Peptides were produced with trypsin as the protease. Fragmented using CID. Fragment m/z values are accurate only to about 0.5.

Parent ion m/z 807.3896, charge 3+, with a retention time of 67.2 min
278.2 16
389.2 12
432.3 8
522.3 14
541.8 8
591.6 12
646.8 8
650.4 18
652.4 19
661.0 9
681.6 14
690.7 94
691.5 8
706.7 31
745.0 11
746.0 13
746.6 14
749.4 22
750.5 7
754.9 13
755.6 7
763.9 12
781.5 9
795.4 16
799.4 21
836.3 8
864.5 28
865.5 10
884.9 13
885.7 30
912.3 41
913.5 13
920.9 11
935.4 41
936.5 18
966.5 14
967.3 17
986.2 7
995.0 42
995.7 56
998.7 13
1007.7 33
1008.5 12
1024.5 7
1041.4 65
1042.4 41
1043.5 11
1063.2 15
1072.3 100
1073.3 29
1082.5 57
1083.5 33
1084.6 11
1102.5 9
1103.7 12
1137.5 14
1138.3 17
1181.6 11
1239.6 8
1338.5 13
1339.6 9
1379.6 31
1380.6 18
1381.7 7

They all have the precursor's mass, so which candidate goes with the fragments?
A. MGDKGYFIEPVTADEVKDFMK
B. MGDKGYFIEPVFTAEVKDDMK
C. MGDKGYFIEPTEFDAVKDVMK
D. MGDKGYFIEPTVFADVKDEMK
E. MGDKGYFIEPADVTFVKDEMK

MGDKGYFIEPTVFADVKDEMK, choice D. How many b and y ions match? 19 for A, 17 for B, 18 for C, 29 for D and 21 for E.

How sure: 99%
Fragment annotation:
278.2: y2
389.2: y3-H2O
432.3: b4
522.3: y4
541.8: y9++
591.6: y10++
650.4: y5
652.4: b6
661.0: b12-H2O++
690.7: y12++
706.7: y18+++
745.0: y19+++
746.0: y13-H2O++
749.4: y6
750.5: y6 13C
754.9: y13++
763.9: y20+++
799.4: b7
836.3: b15++
864.5: y7
865.5: y7 13C
884.9: y15++
912.3: b8
913.5: b8 13C
935.4: y8
936.5: y8 13C
966.5: y16++
986.2: y17-H2O++
995.0: y17++
1007.7: b18++
1024.5: b9-NH3
1041.4: b9
1042.4: b9 13C
1063.2: b19-H2O++
1072.3: b19++
1082.5: y9
1083.5: y9 13C
1137.5: b20++
1181.6: y10
1239.6: b11
1338.5: b12
1339.6: b12 13C
1379.6: y12
1380.6: y12 13C